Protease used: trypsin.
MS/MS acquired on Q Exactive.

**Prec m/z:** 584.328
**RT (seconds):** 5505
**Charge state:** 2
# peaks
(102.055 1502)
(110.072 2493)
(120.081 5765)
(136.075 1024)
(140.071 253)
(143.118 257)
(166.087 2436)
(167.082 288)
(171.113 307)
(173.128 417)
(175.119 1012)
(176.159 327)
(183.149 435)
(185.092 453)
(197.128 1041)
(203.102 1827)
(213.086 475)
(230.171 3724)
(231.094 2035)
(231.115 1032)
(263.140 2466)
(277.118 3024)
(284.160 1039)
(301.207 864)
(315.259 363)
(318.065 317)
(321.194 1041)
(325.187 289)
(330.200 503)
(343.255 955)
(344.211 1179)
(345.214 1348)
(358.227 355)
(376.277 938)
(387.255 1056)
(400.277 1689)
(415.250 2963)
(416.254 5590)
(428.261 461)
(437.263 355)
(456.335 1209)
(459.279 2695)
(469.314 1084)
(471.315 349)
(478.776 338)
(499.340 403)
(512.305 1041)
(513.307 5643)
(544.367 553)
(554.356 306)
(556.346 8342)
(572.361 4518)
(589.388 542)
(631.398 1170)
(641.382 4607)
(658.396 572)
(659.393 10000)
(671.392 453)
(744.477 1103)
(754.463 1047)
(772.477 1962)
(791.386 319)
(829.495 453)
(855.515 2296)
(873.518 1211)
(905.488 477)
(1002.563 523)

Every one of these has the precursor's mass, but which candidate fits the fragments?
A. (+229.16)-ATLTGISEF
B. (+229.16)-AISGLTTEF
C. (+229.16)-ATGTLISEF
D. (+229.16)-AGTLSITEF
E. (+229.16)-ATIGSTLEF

Candidate D. b and y ions matched to peaks: 4 for A, 5 for B, 5 for C, 9 for D and 6 for E.

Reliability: very strong, 99%
Assignments: 102.06: imm. E, 120.08: imm. F, 166.09: y1, 230.17: cleaved tag, 277.12: y2-H2O, 301.21: b1, 358.23: b2, 459.28: b3, 544.37: a4, 554.36: b4-H2O, 572.36: b4, 631.40: a5, 641.38: b5-H2O, 659.39: b5, 744.48: a6, 754.46: b6-H2O, 772.48: b6, 855.52: b7-H2O, 873.52: b7, 1002.56: b8